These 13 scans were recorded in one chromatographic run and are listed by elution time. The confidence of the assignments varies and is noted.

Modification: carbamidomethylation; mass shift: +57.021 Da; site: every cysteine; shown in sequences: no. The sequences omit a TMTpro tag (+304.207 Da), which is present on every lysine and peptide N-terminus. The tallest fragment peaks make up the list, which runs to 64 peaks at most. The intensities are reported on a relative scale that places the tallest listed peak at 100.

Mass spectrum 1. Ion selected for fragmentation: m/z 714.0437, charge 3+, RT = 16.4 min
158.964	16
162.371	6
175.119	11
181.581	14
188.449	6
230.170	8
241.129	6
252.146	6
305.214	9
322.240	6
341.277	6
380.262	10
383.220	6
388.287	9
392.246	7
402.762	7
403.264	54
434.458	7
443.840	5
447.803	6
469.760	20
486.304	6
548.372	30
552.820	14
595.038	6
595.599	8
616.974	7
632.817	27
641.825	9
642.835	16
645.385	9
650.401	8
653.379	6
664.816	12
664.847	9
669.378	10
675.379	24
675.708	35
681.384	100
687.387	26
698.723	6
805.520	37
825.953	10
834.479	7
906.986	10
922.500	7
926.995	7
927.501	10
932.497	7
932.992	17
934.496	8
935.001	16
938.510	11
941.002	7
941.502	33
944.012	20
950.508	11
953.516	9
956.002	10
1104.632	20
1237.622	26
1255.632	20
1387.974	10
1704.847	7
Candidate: SPHRSS[Phospho]PSDTRPK
Assignment confidence: very likely
Other contenders: nothing close
Modifications: phosphorylation on S6; Error: +0.4 ppm; Protein: PHD finger protein 6 (PHF6, Q8IWS0); Species: Homo sapiens; Neutral mass: 2139.109 Da
Matched peaks: {"whole tag": 305.214, "b4-NH3++": 383.220, "b1": 392.246, "y4++": 403.264, "b6-H3PO4++": 469.760, "y2": 548.372, "y7++": 552.820, "precursor-H3PO4+++": 681.384, "y4": 805.520, "y12-H3PO4++": 825.953, "b6-H3PO4": 938.510, "y7": 1104.632, "b9-H3PO4": 1237.622}

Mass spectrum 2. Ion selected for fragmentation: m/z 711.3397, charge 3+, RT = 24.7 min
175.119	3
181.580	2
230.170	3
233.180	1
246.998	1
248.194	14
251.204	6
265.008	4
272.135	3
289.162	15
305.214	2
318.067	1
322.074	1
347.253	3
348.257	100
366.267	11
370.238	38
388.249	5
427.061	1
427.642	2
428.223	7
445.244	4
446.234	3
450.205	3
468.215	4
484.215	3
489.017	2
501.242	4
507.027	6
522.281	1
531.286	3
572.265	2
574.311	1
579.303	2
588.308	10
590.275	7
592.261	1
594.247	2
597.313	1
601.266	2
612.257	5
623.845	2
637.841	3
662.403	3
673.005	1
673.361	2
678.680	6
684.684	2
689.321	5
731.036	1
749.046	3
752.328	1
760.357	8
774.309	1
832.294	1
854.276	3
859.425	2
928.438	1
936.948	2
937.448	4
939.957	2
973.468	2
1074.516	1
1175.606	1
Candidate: RQSSGS[Phospho]ATNVASTPDNR
Assignment confidence: likely
Other contenders: RQSS[Phospho]GSATNVASTPDNR, long shot; RQS[Phospho]SGSATNVASTPDNR, long shot
Protein: CLIP-associating protein 1 (CLASP1, Q7Z460); Species: Homo sapiens; Neutral mass: 2130.997 Da
Matched peaks (top candidate): {"y1": 175.119, "y2-NH3": 272.135, "y2": 289.162, "whole tag": 305.214, "b6-H3PO4++": 445.244, "y4-NH3": 484.215, "y4": 501.242, "b8-H3PO4++": 531.286, "b9-H3PO4++": 588.308, "b10-H3PO4++": 637.841, "b11-H3PO4++": 673.361, "precursor-H3PO4+++": 678.680, "y6": 689.321, "y7": 760.357, "y8": 859.425, "y9": 973.468, "y10": 1074.516, "b9-H3PO4": 1175.606}

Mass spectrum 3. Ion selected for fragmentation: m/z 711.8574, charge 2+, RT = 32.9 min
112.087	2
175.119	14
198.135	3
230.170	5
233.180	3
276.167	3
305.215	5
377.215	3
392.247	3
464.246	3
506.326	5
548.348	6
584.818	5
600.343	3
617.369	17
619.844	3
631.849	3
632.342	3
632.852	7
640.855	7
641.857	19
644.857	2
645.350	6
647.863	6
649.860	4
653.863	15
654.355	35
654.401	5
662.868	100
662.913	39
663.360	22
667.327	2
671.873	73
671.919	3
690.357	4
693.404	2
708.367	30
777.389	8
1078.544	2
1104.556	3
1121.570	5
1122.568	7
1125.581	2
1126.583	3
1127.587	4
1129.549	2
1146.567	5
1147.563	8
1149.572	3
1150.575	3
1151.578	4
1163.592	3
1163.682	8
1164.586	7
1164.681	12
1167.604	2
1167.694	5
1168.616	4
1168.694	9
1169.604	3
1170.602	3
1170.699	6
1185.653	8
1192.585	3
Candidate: SRS[Phospho]PFSTTR
Assignment confidence: near certain
Other contenders: nothing close
Modifications: phosphorylation on S3; Error: +1.0 ppm; Protein: E3 ubiquitin-protein ligase Praja-1 (PJA1, Q8NG27); Species: Homo sapiens; Neutral mass: 1421.700 Da
Matched peaks: {"R-NH3 immonium": 112.087, "y1": 175.119, "y2": 276.167, "whole tag": 305.215, "y3": 377.215, "b1": 392.247, "y4": 464.246, "b2": 548.348, "b3-H3PO4": 617.369, "precursor-H3PO4++": 662.868, "y6-H2O": 690.357, "y6": 708.367, "y7-H3PO4": 777.389}

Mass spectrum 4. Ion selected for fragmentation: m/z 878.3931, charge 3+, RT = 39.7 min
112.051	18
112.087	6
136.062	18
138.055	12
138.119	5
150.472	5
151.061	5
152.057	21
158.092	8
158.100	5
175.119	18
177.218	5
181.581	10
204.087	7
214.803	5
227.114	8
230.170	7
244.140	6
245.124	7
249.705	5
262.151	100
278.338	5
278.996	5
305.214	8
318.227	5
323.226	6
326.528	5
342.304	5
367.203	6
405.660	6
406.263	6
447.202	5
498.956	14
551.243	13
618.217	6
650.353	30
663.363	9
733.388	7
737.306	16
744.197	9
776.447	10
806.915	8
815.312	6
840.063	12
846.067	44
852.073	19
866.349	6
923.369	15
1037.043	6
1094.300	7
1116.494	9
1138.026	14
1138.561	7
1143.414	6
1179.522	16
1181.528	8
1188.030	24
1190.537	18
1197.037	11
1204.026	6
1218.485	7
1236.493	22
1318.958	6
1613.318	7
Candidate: TQEISRPNS[Phospho]PSEGEGESSDSR
Assignment confidence: likely
Other contenders: TQEIS[Phospho]RPNSPSEGEGESSDSR, long shot
Protein: Arginine-glutamic acid dipeptide repeats protein (RERE, Q9P2R6); Species: Homo sapiens; Neutral mass: 2632.157 Da
Matched peaks (top candidate): {"R-NH3 immonium": 112.087, "y1-NH3": 158.092, "y1": 175.119, "y2-H2O": 244.140, "y2-NH3": 245.124, "y2": 262.151, "whole tag": 305.214, "b1": 406.263, "y5": 551.243, "b9-H3PO4++": 650.353, "b3": 663.363, "y7": 737.306, "b4": 776.447, "b12-H3PO4++": 806.915, "y8": 866.349, "y9": 923.369, "y12-H2O": 1218.485, "y12": 1236.493}

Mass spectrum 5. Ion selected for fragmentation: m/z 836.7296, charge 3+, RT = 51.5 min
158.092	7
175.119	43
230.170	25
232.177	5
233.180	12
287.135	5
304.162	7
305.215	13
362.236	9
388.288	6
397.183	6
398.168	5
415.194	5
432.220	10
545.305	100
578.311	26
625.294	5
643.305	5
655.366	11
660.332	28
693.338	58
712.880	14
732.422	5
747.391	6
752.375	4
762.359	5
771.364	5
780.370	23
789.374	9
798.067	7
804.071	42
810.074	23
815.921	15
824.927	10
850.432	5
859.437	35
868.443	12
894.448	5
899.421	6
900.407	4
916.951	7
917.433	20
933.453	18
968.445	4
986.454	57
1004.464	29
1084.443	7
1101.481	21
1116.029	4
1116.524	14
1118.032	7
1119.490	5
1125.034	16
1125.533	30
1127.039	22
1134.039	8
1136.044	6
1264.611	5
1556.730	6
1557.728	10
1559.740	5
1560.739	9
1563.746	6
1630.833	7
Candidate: GTDDSPKDS[Phospho]QEDLQER
Assignment confidence: near certain
Other contenders: nothing close
Modifications: phosphorylation on S9; Error: -0.2 ppm; Neutral mass: 2507.167 Da
Matched peaks: {"y1-NH3": 158.092, "y1": 175.119, "y2-NH3": 287.135, "y2": 304.162, "whole tag": 305.215, "b1": 362.236, "y3-NH3": 415.194, "y3": 432.220, "y4": 545.305, "b3": 578.311, "y5-NH3": 643.305, "b7++": 655.366, "y5": 660.332, "b4": 693.338, "b8++": 712.880, "internal DSPK": 732.422, "b9-H3PO4++": 747.391, "a5": 752.375, "b5-H2O": 762.359, "y6-H2O": 771.364, "b5": 780.370, "y6": 789.374, "precursor-H3PO4+++": 804.071, "y11-H3PO4++": 815.921, "y12-H3PO4++": 859.437, "y7-H2O": 899.421, "y7-NH3": 900.407, "y13-H3PO4++": 916.951, "y7": 917.433, "b12-H3PO4++": 933.453, "y8-H3PO4": 986.454, "y9-H3PO4": 1101.481, "y11-H3PO4": 1630.833}

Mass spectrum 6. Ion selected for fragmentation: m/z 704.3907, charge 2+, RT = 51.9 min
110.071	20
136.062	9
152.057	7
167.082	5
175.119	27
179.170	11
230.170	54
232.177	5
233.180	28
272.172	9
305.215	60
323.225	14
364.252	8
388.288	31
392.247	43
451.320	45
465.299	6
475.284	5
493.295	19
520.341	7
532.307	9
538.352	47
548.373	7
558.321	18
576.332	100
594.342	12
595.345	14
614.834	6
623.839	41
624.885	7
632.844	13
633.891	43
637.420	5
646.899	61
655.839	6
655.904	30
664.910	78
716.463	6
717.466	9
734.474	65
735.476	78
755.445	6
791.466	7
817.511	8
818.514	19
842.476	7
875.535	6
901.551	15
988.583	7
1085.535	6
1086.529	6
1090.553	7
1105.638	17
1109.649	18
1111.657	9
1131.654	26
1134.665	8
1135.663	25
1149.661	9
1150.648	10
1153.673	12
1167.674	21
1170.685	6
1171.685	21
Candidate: STT[Phospho]PVSK
Assignment confidence: near certain
Other contenders: nothing close
Modifications: phosphorylation on T3; Error: +0.1 ppm; Neutral mass: 1406.767 Da
Matched peaks: {"whole tag": 305.215, "a1": 364.252, "b1": 392.247, "y1": 451.320, "a2": 465.299, "b2-H2O": 475.284, "b2": 493.295, "y2-H2O": 520.341, "y2": 538.352, "b3-H3PO4": 576.332, "y3": 637.420, "y4-H2O": 716.463, "y4": 734.474, "y5-H3PO4": 817.511}

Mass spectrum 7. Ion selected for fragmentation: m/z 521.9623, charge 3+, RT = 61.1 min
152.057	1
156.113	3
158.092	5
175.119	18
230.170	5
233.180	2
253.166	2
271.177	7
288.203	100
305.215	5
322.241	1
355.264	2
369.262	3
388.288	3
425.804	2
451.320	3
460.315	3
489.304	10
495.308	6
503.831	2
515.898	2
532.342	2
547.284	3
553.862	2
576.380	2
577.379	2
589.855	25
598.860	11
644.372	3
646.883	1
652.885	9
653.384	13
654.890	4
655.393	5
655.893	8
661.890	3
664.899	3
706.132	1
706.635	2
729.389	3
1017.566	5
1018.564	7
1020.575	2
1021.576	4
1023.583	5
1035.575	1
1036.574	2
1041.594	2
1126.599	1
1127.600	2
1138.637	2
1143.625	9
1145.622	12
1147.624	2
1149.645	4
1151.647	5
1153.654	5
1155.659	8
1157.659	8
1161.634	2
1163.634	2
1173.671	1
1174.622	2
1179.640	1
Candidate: KLS[Phospho]SGDLR
Assignment confidence: near certain
Other contenders: nothing close
Modifications: phosphorylation on S3; Error: -1.8 ppm; Protein: Pleckstrin homology-like domain family B member 1 (PHLDB1, Q86UU1); Species: Homo sapiens; Neutral mass: 1562.865 Da
Matched peaks: {"y1-NH3": 158.092, "y1": 175.119, "y2-NH3": 271.177, "y2": 288.203, "whole tag": 305.215, "b1++": 369.262, "b2++": 425.804, "b3-H3PO4++": 460.315, "precursor-H3PO4+++": 489.304, "b4-H3PO4++": 503.831, "b5-H3PO4++": 532.342, "y5": 547.284, "b6-H3PO4++": 589.855, "y7-H3PO4": 729.389}

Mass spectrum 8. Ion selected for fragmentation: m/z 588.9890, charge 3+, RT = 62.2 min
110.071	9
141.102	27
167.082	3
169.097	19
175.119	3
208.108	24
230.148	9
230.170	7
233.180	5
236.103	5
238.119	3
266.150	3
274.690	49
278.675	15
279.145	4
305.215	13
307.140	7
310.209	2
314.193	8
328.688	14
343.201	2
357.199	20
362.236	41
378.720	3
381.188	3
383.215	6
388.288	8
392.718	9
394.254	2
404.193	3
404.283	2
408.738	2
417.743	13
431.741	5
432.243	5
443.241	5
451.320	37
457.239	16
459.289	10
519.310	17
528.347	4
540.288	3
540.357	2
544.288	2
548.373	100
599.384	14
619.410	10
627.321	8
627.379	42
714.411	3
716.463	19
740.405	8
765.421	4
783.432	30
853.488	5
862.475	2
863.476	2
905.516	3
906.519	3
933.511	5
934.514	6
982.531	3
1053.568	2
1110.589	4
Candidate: GPPASS[Phospho]PAPAPK
Assignment confidence: near certain
Other contenders: nothing close
Modifications: phosphorylation on S6; Error: -0.9 ppm; Protein: Zyxin (ZYX, Q15942); Species: Homo sapiens; Neutral mass: 1763.945 Da
Matched peaks: {"internal PA-CO": 141.102, "internal PA": 169.097, "internal PPA": 266.150, "y2++": 274.690, "whole tag": 305.215, "y3++": 310.209, "b1": 362.236, "y5++": 394.254, "y1": 451.320, "b2": 459.289, "a3": 528.347, "y2": 548.373, "a4": 599.384, "y3": 619.410, "b4": 627.379, "b5": 714.411, "y4": 716.463, "b6-H3PO4": 783.432}

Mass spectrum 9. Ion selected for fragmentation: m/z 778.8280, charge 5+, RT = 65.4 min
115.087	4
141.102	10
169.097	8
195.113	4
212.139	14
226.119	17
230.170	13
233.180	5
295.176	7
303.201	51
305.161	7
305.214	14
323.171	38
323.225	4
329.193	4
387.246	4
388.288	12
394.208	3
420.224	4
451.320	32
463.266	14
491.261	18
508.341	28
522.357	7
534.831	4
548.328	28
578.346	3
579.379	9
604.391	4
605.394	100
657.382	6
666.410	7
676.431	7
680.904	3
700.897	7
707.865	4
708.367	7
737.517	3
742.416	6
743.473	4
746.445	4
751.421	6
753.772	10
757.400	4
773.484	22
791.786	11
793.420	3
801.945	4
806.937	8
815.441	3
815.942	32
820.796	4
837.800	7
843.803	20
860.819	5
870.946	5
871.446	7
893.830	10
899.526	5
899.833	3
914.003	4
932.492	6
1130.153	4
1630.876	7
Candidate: KETTSGTSTEPVKNSS[Phospho]PAPPQPAPGK
Assignment confidence: likely
Other contenders: KETTSGTSTEPVKNS[Phospho]SPAPPQPAPGK, long shot
Protein: Cyclin-dependent kinase 12 (CDK12, Q9NYV4); Species: Homo sapiens; Neutral mass: 3889.104 Da
Matched peaks (top candidate): {"internal PA-CO": 141.102, "internal PA": 169.097, "internal PP": 195.113, "internal PQ": 226.119, "y3++": 303.201, "whole tag": 305.214, "internal PPQ": 323.171, "y5++": 387.246, "internal APPQ": 394.208, "internal PPQP": 420.224, "y1": 451.320, "internal PAPPQ": 491.261, "y2": 508.341, "b4++": 534.831, "y8++": 548.328, "b5++": 578.346, "y3": 605.394, "b7++": 657.382, "y4": 676.431, "b8++": 700.897, "b1": 737.517, "b9-H2O++": 742.416, "internal PVKN": 743.473, "b9++": 751.421, "b13+++": 753.772, "y5": 773.484, "b14+++": 791.786, "b10-H2O++": 806.937, "b10++": 815.942, "b15+++": 820.796, "b12++": 914.003, "b18+++": 932.492, "b13++": 1130.153, "b10": 1630.876}

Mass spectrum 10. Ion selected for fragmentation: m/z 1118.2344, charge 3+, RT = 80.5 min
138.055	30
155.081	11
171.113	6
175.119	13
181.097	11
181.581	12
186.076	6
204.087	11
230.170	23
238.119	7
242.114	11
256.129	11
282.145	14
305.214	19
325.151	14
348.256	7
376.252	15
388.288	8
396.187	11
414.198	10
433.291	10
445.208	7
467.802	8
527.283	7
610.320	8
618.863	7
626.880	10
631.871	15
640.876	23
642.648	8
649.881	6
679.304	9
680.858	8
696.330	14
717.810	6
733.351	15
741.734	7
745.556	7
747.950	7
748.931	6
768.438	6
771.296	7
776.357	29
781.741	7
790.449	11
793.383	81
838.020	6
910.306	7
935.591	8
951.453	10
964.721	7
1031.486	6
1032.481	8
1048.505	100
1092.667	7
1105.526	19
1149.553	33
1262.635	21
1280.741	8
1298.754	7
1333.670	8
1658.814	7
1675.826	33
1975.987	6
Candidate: AGKSGTSTPTT[Phospho]PGSTAITPGTPPSYSSR
Assignment confidence: likely
Other contenders: nothing close
Neutral mass: 3351.681 Da
Matched peaks: {"internal PG": 155.081, "y1": 175.119, "internal TPG-H2O": 238.119, "internal PGS": 242.114, "internal TPG": 256.129, "internal PPS": 282.145, "whole tag": 305.214, "a1": 348.256, "b1": 376.252, "internal PGSTA": 414.198, "b3++": 433.291, "internal PPSY": 445.208, "b4-H2O++": 467.802, "internal PGSTAI": 527.283, "b8-H2O++": 640.876, "b8++": 649.881, "y6-NH3": 679.304, "y6": 696.330, "b10++": 748.931, "y7-NH3": 776.357, "b11-H3PO4++": 790.449, "y7": 793.383, "y9": 951.453, "y10-NH3": 1031.486, "y10": 1048.505, "b6-H2O": 1092.667, "y11": 1149.553, "y12": 1262.635, "b8-H2O": 1280.741, "b8": 1298.754, "y13": 1333.670, "y17-NH3": 1658.814, "y17": 1675.826}

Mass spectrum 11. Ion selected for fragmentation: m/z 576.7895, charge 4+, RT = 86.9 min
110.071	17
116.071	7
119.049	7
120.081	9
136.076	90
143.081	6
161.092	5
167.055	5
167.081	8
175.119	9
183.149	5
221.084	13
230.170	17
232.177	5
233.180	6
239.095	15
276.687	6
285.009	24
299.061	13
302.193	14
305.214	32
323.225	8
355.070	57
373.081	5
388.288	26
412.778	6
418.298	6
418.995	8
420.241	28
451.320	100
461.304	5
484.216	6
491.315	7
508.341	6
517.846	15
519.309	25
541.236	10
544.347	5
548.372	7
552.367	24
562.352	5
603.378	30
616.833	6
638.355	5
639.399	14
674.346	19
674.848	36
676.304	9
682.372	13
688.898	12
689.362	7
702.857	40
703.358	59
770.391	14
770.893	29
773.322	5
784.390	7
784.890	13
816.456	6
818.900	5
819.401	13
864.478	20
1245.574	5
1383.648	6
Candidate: DVYLS[Phospho]PRDDGYSTK
Assignment confidence: near certain
Other contenders: nothing close
Modifications: phosphorylation on S5; Error: -1.9 ppm; Neutral mass: 2303.129 Da
Matched peaks: {"Y immonium": 136.076, "y2++": 276.687, "whole tag": 305.214, "b1": 420.241, "y1": 451.320, "internal PRDD": 484.216, "a2": 491.315, "b2": 519.309, "internal PRDDG": 541.236, "y2": 552.367, "b8-H3PO4++": 616.833, "y3": 639.399, "b9-H3PO4++": 674.346, "b3": 682.372, "b10-H3PO4++": 702.857, "b10-H3PO4++ 13C": 703.358, "b11-H3PO4++": 784.390, "b11-H3PO4++ 13C": 784.890, "b5-H3PO4": 864.478}

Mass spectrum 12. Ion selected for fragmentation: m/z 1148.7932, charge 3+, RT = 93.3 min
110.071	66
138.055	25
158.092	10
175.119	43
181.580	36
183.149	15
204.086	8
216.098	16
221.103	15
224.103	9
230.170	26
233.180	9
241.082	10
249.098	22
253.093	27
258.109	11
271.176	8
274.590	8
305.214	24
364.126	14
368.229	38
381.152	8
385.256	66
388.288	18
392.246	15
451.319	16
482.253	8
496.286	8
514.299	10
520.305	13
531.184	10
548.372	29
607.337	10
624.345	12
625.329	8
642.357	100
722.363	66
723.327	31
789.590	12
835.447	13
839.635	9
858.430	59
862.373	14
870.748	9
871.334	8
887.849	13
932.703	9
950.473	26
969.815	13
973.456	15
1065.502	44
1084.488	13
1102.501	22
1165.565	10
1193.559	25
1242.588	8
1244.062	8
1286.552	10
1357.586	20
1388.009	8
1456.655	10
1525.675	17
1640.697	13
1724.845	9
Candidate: SQSDLDDQHDYDS[Phospho]VAS[Phospho]DEDTDQEPLR
Assignment confidence: very likely
Other contenders: SQSDLDDQHDY[Phospho]DSVAS[Phospho]DEDTDQEPLR, long shot
Modifications: phosphorylation on S13 and phosphorylation on S16; Error: +1.6 ppm; Protein: ARF GTPase-activating protein GIT1 (GIT1, Q9Y2X7); Species: Homo sapiens; Neutral mass: 3443.358 Da
Matched peaks (top candidate): {"H immonium": 110.071, "y1-NH3": 158.092, "y1": 175.119, "internal QS": 216.098, "internal HD": 253.093, "internal QE": 258.109, "y2-NH3": 271.176, "whole tag": 305.214, "y3-NH3": 368.229, "internal DQH": 381.152, "y3": 385.256, "b1": 392.246, "y4-H2O": 496.286, "y4": 514.299, "b2": 520.305, "internal HDYD": 531.184, "b3": 607.337, "y5-H2O": 624.345, "y5-NH3": 625.329, "y5": 642.357, "b4": 722.363, "b10++": 723.327, "b5": 835.447, "y7": 858.430, "b12++": 862.373, "b6": 950.473, "y8": 973.456, "b7": 1065.502, "y9-H2O": 1084.488, "y9": 1102.501, "a8": 1165.565, "b8": 1193.559, "y11-H3PO4": 1286.552, "y12-H3PO4": 1357.586, "y13-H3PO4": 1456.655}

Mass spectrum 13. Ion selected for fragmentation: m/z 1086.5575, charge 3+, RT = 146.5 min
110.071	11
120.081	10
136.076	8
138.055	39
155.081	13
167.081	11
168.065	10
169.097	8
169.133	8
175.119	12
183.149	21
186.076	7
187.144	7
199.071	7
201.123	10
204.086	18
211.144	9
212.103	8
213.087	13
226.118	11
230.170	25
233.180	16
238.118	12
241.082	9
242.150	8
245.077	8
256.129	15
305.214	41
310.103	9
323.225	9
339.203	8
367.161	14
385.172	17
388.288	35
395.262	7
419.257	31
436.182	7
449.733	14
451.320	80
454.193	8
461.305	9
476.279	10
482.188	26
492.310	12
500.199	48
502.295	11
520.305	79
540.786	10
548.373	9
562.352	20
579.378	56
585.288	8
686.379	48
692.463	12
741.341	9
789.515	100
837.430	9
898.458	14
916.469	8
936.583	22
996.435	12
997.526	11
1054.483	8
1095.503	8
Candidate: NTPS[Phospho]PDVTLGTNPGTEDIQFPIQK
Assignment confidence: very likely
Other contenders: nothing close
Modifications: phosphorylation on S4; Error: -0.2 ppm; Protein: SURP and G-patch domain-containing protein 2 (SUGP2, Q8IX01); Species: Homo sapiens; Neutral mass: 3256.651 Da
Matched peaks: {"F immonium": 120.081, "internal PG": 155.081, "internal PI-CO": 183.149, "internal VT": 201.123, "internal PI": 211.144, "internal NP": 212.103, "internal PD": 213.087, "internal PGT-H2O": 238.118, "internal IQ": 242.150, "internal ED": 245.077, "internal PGT": 256.129, "whole tag": 305.214, "internal PIQ": 339.203, "internal PGTE": 385.172, "y4++": 395.262, "b1": 419.257, "y1": 451.320, "a2": 492.310, "internal PGTED": 500.199, "b2-H2O": 502.295, "b2": 520.305, "y2-NH3": 562.352, "y2": 579.378, "b4-H3PO4": 686.379, "y3": 692.463, "y4": 789.515, "b6-H3PO4": 898.458, "y5": 936.583, "b6": 996.435, "b7-H3PO4": 997.526, "b7": 1095.503}

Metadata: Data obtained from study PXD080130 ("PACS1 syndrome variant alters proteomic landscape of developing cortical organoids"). Sample organism: Homo sapiens. Experimental condition: material: cortical organoids. Protease: trypsin. MS instrument: Orbitrap Fusion Lumos | fragmentation: HCD.